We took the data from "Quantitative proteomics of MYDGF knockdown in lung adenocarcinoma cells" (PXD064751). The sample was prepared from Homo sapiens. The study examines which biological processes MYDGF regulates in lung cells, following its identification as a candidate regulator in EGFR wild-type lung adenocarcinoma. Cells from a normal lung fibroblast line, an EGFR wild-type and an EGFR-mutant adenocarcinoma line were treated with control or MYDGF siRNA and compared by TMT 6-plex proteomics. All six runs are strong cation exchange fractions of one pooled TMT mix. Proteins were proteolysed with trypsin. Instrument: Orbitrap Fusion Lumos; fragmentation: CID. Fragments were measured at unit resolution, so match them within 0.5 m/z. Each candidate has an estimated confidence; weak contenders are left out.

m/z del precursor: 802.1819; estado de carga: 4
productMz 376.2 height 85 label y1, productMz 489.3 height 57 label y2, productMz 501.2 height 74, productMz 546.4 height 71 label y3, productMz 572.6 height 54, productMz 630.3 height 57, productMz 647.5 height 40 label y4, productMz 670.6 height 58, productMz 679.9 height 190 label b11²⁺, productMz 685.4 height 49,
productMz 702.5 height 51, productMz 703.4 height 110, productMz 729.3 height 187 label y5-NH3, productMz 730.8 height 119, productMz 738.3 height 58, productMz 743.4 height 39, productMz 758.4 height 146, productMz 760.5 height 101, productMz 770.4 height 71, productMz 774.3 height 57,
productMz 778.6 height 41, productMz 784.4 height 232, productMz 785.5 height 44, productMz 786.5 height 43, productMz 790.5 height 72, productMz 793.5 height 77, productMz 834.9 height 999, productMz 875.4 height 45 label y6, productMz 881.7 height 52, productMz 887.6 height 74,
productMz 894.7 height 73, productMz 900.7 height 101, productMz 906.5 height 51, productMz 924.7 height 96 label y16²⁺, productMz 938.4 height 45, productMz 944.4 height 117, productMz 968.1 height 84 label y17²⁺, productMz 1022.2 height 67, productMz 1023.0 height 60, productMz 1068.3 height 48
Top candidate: [TMT6plex]-ASDVLLDVTQSPGDGSGLM[Oxidation]LEEVTGLK[TMT6plex]
Conf.: fairly confident, 90%
Modified residues: a TMT 6/10/11-plex tag on the N-terminus, oxidation on M19 and a TMT 6/10/11-plex tag on K27; Precursor mass error: +4.5 ppm; Matched intensity: 21%; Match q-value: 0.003; Source protein: ATPase family gene 2 protein homolog A (AFG2A, Q8NB90); Protein's organism: Homo sapiens; Stretches of unproven order: A1-Q10, P12-E21, E22-V23